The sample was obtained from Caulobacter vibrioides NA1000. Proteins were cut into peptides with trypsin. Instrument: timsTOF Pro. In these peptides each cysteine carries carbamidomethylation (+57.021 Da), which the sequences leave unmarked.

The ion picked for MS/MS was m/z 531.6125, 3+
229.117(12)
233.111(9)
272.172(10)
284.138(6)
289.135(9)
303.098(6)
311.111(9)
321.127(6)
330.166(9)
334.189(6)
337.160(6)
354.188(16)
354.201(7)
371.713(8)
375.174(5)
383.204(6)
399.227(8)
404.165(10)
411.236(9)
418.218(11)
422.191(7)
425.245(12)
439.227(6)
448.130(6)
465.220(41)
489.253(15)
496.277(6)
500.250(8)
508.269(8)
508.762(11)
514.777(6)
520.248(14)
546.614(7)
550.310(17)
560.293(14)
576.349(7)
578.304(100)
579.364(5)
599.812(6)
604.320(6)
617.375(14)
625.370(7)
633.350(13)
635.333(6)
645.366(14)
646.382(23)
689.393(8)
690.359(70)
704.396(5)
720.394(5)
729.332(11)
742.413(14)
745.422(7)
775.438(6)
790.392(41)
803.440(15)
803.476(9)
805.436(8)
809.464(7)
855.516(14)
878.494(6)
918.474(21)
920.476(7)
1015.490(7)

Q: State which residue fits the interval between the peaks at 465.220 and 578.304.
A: Taking the difference yields 113.084, in agreement with leucine or isoleucine (L/I), residue mass 113.084.

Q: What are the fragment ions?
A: 520.248 y4; 633.350 y5; 690.359 y6; 803.440 y7; 918.474 y8; 508.269 y9^2+; 337.160 b4; 465.220 b5; 233.111 b5^2+; 578.304 b6; 790.392 b8; 289.135 y2-17; 404.165 y3-17; 560.293 b6-18; 635.333 b13-18^2+; 550.310 a6; 229.117 int(DI); 496.277 int(PDIGL)

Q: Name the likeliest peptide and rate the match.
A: HGAAQLPDIGLVDMR, high

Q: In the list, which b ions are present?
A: b4, b5, b6 and b8.